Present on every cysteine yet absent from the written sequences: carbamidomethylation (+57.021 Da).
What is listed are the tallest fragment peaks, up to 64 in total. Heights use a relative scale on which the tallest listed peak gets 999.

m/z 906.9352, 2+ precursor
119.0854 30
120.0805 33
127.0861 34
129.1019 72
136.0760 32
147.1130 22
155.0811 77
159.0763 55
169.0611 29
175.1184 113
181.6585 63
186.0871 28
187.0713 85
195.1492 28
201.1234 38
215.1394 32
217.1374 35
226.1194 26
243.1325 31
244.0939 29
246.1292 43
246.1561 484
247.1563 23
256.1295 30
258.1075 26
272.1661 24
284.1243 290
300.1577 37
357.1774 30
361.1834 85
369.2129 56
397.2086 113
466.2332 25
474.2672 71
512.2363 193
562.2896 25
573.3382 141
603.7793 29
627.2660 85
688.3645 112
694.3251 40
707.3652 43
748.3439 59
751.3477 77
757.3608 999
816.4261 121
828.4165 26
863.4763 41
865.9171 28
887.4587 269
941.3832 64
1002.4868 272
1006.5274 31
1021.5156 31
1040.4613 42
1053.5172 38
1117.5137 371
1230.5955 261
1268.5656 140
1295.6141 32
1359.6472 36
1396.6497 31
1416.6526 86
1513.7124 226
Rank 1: DAIPGELDDAQDVLDAR (99%)
PTMs: none; Calculated mass: 1811.8537 Da; Precursor mass error: +1.2 ppm; Matched intensity: 78%; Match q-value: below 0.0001; Observed mass: 1811.856 Da
Peak labels: y14++ 757.3608 | y2 246.1561 | y10 1117.5137 | int PGE 284.1243 | y9 1002.4868 | y8 887.4587 | y11 1230.5955 | y14 1513.7124 | int PGELD 512.2363 | y5 573.3382 | y7 816.4261 | y1 175.1184 | b4 397.2086 | y6 688.3645 | y13 1416.6526 | int PGELDD 627.2660 | b2 187.0713 | y3 361.1834 | int PG 155.0811 | y4 474.2672 | a4 369.2129 | a2 159.0763 | b3 300.1577 | y12 1359.6472 | int PG-CO 127.0861 | int EL-CO 215.1394 | int EL 243.1325 | b2-H2O 169.0611 | int QD 244.0939

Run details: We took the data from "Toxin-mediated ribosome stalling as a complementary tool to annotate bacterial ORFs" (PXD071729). organism=Mycobacterium tuberculosis H37Rv. Protease used: trypsin. Acquisition was done on Orbitrap Eclipse.